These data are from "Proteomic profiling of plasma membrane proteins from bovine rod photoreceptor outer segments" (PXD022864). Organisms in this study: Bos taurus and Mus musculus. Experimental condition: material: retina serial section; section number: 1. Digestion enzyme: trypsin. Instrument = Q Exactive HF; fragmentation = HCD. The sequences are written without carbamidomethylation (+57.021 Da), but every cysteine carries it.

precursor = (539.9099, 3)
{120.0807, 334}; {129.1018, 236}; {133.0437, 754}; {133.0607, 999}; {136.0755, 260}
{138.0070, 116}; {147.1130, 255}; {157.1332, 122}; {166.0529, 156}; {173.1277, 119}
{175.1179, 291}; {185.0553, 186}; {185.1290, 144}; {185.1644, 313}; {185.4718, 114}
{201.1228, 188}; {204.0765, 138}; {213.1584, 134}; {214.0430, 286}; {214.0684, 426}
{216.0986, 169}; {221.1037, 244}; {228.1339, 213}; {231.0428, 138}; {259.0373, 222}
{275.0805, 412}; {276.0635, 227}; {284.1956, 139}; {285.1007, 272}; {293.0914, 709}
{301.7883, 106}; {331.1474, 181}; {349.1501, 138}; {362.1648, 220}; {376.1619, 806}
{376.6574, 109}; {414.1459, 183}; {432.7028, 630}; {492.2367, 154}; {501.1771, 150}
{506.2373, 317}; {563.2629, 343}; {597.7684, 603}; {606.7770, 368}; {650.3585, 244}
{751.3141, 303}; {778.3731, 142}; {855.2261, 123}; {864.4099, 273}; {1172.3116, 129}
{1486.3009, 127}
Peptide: M[Oxidation]HESLHLFNSICN [95%] or MH[Oxidation]ESLHLFNSICN [5%]
Too few site-determining ions to place the modification firmly.
Calculated mass: 1616.7075 Da | Error: +0.2 ppm | Bonds covered: 10 of 12 | Measured neutral mass: 1616.708 Da | Residues the ladder does not order: M1-H2, L5-H6
Peak assignments, taking the likeliest candidate: y1 = 133.0607; b6++ = 376.1619; C(cam) immonium = 133.0437; y2 = 293.0914; b7++ = 432.7028; b10-H2O++ = 597.7684; y2-H2O = 275.0805; b10++ = 606.7770; b9++ = 563.2629; F immonium = 120.0807; b8++ = 506.2373; b6 = 751.3141; b7 = 864.4099; b2 = 285.1007; b2-CH4SO = 221.1037; y2-NH3 = 276.0635; internal SL = 201.1228; b3 = 414.1459; b4 = 501.1771; internal FNS = 349.1501; internal SL-CO = 173.1277